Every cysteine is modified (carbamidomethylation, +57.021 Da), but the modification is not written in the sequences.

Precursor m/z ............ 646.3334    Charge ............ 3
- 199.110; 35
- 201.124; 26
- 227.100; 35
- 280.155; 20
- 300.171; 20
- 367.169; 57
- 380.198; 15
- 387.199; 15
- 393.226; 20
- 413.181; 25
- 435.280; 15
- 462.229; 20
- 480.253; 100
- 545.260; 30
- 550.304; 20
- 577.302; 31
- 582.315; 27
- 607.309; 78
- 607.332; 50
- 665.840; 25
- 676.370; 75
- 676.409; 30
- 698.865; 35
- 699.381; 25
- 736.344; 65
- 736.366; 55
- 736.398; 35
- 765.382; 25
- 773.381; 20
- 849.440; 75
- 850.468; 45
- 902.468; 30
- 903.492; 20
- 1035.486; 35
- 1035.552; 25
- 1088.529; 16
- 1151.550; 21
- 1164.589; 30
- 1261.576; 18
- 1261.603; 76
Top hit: SHAALPVPEWIEGDIFR, 99%
Modified residues: none | Chemical formula: C90H133N23O25 | Error: -3.1 ppm | Matched intensity: 62% | Residues the ladder does not order: S1-A4, I15-R17
Matched peaks: int(PE-CO) at 199.110, int(PE) at 227.100, b6-H2O++ at 280.155, int(WI) at 300.171, b4+ at 367.169, int(HAAL) at 393.226, int(PEW) at 413.181, y3+ at 435.280, b5-H2O+ at 462.229, b5+ at 480.253, y4+ at 550.304, b6+ at 577.302, y5+ at 607.309, b12++ at 665.840, b7+ at 676.370, y6+ at 736.366, y7+ at 849.440, b9+ at 902.468, y8+ at 1035.552, b10+ at 1088.529, y9+ at 1164.589, y10+ at 1261.603

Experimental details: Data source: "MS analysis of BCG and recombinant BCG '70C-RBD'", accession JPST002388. The sample: organism: Mycobacterium bovis BCG; medium: Sauton medium; extract: SDS-PAGE gel band, in-gel trypsin digest. Proteolysis: trypsin. Acquired on TripleTOF 5600.